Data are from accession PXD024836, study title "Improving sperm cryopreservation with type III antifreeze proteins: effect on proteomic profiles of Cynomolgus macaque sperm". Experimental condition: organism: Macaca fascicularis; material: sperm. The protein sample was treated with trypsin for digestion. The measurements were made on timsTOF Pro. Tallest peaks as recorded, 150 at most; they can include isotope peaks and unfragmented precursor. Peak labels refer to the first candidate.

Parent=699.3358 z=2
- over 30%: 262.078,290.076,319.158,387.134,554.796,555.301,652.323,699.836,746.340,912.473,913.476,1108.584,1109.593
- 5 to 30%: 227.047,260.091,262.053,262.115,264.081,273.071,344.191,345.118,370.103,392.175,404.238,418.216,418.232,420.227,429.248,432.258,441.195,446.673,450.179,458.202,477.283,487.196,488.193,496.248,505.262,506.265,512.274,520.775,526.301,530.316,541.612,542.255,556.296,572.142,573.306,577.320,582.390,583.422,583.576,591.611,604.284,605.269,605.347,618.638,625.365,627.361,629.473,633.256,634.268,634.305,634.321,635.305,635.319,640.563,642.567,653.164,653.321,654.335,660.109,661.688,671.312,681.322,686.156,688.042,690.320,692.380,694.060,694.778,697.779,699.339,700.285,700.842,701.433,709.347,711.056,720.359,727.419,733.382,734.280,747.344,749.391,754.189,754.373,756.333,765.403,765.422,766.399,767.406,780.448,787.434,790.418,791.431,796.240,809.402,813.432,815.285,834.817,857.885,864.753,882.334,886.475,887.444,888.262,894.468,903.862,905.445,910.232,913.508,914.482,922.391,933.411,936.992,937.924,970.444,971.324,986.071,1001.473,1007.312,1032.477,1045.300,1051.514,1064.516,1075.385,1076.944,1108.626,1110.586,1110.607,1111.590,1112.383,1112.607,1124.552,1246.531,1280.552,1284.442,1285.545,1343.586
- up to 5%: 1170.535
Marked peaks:
a(2) 262.078
b(2) 290.076
y(3) 319.158
internal PVF 344.191
b(3) 387.134
y(4) 418.232
y(5) 505.262
y(5) M+1 506.265
y(10) 2+ 554.796
y(10) 2+ M+1 555.301
a(5) 605.269
b(5) 633.256
y(6)-H2O 634.321
y(6)-NH3 635.305
y(6)-H2O M+1 635.319
y(6) 652.323
y(6) M+1 653.321
precursor-H2O 2+ 690.320
precursor 2+ 699.339
b(6) 746.340
b(6) M+1 747.344
y(7) 765.422
y(8)-H2O 894.468
y(8) 912.473
y(8) M+1 913.476
y(8) M+2 914.482
y(10) 1108.584
y(10) M+1 1109.593
Candidate peptides:
#1 C[Carbamidomethyl]EPVFLFSVN[Deamidated]GK	95%
Precursor mass error: -9.0 ppm
Share of listed intensity explained: 43%
Observed mass: 1396.657 Da
Order not fixed by the main ion series: C1-E2, N10-K12